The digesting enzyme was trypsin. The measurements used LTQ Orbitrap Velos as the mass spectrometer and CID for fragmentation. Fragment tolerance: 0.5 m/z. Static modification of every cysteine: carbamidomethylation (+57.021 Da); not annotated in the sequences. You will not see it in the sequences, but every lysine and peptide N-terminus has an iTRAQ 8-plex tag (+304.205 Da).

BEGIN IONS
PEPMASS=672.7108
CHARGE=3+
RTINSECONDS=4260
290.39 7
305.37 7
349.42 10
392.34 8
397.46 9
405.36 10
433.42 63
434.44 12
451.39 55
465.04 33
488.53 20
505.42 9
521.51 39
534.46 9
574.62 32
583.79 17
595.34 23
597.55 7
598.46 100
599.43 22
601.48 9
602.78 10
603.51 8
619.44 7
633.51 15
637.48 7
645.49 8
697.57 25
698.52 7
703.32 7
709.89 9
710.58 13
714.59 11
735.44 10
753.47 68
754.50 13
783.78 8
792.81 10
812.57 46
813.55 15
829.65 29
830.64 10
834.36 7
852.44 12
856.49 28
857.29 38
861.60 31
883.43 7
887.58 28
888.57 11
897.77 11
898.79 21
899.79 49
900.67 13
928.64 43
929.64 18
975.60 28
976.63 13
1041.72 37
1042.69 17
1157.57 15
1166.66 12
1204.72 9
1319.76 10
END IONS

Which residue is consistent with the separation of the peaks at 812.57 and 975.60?
The gap is 163.03, which matches tyrosine (Y), residue mass 163.06.

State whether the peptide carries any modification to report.
Yes, list oxidation on M11.

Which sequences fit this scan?
QPALDVLYDVM[Oxidation]K
Probability: 99%

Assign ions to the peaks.
y2	598.46
b1	433.42
y1	451.39
y4	812.57
b6	928.64
b7^2	521.51
b7	1041.72
b6^2	465.04
b5	829.65
y5	975.60
y3	697.57
y2 13C	599.43
y5^2	488.53
b6 13C	929.64
b7 13C	1042.69
y4 13C	813.55
y5 13C	976.63
b4	714.59
b5 13C	830.64
a1	405.36
b9	1319.76
y11^2	792.81
y3^2	349.42
b8	1204.72
b10^2	709.89
b3	601.48
b11^2 or y11-H2O^2	783.78
y3 13C	698.52